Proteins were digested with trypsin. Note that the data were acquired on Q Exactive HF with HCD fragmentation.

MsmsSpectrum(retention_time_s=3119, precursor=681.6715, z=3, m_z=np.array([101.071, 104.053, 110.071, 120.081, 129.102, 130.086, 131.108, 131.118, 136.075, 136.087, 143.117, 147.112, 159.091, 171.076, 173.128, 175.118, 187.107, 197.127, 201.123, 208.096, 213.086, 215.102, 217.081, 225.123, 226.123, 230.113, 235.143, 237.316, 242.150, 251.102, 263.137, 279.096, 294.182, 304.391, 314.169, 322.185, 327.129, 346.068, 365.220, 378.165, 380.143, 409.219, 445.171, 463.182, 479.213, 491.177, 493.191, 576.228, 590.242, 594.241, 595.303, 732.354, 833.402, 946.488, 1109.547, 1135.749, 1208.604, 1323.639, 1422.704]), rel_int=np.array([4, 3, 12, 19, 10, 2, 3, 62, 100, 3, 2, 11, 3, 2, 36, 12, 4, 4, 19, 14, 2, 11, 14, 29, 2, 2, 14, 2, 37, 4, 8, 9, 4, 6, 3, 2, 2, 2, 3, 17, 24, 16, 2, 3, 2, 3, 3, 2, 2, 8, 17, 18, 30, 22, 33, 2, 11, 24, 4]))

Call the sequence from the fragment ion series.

The precursor ion (m/z 681.6715, charge 3+) has a neutral mass of 2041.993 Da.

y-ion series, C-terminus onward, starting at 19.018 (water plus a proton):
y1 175.118: +156.100 = R
y2 322.185: +147.067 = F
y3 409.219: +87.034 = S
y4 595.303: +186.084 = W
y5 732.354: +137.051 = H
y6 833.402: +101.048 = T
y7 946.488: +113.086 = L/I
y8 1109.547: +163.059 = Y
y9 1208.604: +99.057 = V
y10 1323.639: +115.035 = D
y11 1422.704: +99.065 = V
From the last y ion to the whole peptide (MH+): 620.30 = a gap, not read here

Result: <gap 620.30>VDVYLTHWSFR, incomplete where a mass is shown. Read L as L or I.

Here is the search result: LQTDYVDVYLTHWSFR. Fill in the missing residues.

- LQTDY: calculated 620.281, observed 620.30
Whole peptide: calculated 2041.990 Da, measured 2041.993.

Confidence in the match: near certain, 99%
Fragment annotation:
  101.071 imm Q
  110.071 imm H
  120.081 imm F
  136.075 imm Y
  159.091 imm W
  175.118 y1
  187.107 VD-CO internal
  215.102 VD internal
  217.081 TD internal
  225.123 b2-NH3
  230.113 QT internal
  235.143 YV-CO internal
  242.150 b2
  251.102 DY-CO internal
  263.137 YV internal
  279.096 DY internal
  314.169 VDV internal
  322.185 y2
  378.165 DYV internal
  380.143 TDY internal
  409.219 y3
  479.213 TDYV internal
  493.191 DYVD internal
  595.303 y4
  732.354 y5
  833.402 y6
  946.488 y7
  1109.547 y8
  1208.604 y9
  1323.639 y10
  1422.704 y11